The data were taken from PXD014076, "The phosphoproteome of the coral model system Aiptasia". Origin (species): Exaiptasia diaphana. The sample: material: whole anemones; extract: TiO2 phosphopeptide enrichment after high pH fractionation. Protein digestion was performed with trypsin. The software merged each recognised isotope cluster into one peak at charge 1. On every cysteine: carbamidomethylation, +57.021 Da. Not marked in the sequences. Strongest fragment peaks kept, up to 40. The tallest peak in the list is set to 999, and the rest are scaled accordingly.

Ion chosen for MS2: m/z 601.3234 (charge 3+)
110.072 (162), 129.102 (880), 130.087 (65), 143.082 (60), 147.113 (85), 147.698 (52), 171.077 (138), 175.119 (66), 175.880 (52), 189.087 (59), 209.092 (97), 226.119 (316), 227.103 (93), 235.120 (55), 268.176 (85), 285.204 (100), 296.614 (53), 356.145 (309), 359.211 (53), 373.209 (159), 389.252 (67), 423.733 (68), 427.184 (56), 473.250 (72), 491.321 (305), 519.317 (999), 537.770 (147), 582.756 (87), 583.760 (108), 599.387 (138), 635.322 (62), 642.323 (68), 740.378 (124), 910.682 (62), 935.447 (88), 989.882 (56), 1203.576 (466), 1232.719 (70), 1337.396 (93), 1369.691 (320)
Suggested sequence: KRPHPEEAEEPINKK (0.99)
Monoisotopic mass: 1800.9482 Da; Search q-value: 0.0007; Precursor neutral mass: 1800.948 Da; Residues the ladder does not order: K1-R2, P3-H4, P5-E6, E7-A8, P11-I12, N13-K14
Annotated peaks: {"147.113": "y1+", "389.252": "y3+", "599.387": "y5+", "642.323": "y11++", "285.204": "b2+", "519.317": "b4+", "373.209": "b6++", "473.250": "b8++", "537.770": "b9++", "1203.576": "b10+", "129.102": "y1-H2O+", "130.087": "y1-NH3+", "268.176": "b2-NH3+", "491.321": "a4+", "209.092": "internal-PE-H2O", "227.103": "internal-PE", "235.120": "internal-PH", "356.145": "internal-PEE", "427.184": "internal-PEEA", "110.072": "H immonium"}